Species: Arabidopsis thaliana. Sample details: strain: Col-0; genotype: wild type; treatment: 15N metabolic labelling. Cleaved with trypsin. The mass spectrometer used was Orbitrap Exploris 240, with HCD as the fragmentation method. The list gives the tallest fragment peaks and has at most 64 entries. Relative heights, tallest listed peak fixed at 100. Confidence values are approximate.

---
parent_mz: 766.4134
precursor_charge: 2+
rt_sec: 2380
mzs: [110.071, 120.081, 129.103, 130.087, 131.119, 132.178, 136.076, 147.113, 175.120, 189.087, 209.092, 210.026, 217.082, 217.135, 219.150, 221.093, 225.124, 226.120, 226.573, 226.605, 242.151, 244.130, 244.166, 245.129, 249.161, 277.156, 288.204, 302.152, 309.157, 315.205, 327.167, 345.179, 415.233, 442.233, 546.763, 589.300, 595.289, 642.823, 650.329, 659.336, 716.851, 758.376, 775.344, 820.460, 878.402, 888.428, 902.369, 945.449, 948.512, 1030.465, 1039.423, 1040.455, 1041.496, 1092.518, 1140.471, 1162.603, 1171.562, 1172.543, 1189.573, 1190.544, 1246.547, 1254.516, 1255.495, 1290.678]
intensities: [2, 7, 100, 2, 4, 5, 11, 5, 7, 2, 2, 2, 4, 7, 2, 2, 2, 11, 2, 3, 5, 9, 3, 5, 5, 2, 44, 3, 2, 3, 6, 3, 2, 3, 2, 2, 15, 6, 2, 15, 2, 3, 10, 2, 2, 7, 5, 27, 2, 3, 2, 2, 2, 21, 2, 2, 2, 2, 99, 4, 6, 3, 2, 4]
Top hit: LQQDVQFTLGSPAK
Confidence: 0.90
Theoretical neutral mass: 1530.8042 Da
Matched intensity: 25%
Bond coverage: 6 of 13
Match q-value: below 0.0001
Order not fixed by the main ion series: L1-Q2, D4-V5, F7-S11, P12-A13
Fragment assignments: F immonium at 120.081; y1-H2O at 129.103; y1-NH3 at 130.087; y1 at 147.113; b2-NH3 at 225.124; b2 at 242.151; y3 at 315.205; y5-NH3 at 442.233; y8 at 820.460; y9 at 948.512; y11 at 1162.603; y12 at 1290.678